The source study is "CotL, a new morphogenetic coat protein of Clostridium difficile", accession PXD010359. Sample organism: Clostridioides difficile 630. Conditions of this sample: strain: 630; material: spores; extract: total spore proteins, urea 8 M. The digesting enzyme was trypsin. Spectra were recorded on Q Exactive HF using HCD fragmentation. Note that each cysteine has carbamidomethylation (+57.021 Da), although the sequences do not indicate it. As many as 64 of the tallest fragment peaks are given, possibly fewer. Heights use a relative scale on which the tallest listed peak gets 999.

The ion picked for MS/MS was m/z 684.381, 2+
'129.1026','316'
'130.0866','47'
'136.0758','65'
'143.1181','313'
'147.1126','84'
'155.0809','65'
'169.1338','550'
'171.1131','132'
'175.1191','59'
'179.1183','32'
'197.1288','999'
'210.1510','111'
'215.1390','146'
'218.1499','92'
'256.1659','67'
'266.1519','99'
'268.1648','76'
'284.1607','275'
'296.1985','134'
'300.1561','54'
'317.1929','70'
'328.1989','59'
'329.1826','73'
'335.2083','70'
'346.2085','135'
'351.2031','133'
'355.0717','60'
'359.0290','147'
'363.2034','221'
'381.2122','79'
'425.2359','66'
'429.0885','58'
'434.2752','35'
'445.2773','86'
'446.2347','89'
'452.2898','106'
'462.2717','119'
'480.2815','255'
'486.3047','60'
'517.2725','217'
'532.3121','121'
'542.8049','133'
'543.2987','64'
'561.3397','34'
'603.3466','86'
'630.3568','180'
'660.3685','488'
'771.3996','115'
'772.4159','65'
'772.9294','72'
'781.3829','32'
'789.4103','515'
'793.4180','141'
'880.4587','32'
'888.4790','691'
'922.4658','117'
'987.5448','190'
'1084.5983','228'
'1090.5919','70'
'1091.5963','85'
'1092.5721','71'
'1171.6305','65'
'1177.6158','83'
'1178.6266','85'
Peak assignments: 197.1288 [b2], 888.4790 [y9], 169.1338 [a2], 789.4103 [y8], 660.3685 [y7], 129.1026 [y1-18], 284.1607 [b3], 480.2815 [b5], 1084.5983 [y11], 363.2034 [b4-18], 987.5448 [y10], 346.2085 [y3], 296.1985 [PVV internal], 542.8049 [y11^2], 532.3121 [y5], 462.2717 [b5-18], 771.3996 [y8-18], 452.2898 [a5], 266.1519 [b3-18], 218.1499 [y2], 603.3466 [y6], 445.2773 [y4], 147.1126 [y1], 381.2122 [b4], 329.1826 [y3-17], 256.1659 [a3], 1171.6305 [y12], 328.1989 [y3-18], 130.0866 [y1-17], 561.3397 [b6-18], 179.1183 [b2-18]
Suggested sequence: [Delta:H(2)C(2)]-LGSPVVEGASVQAK
Estimated probability: 80%
Measured neutral mass: 1366.747 Da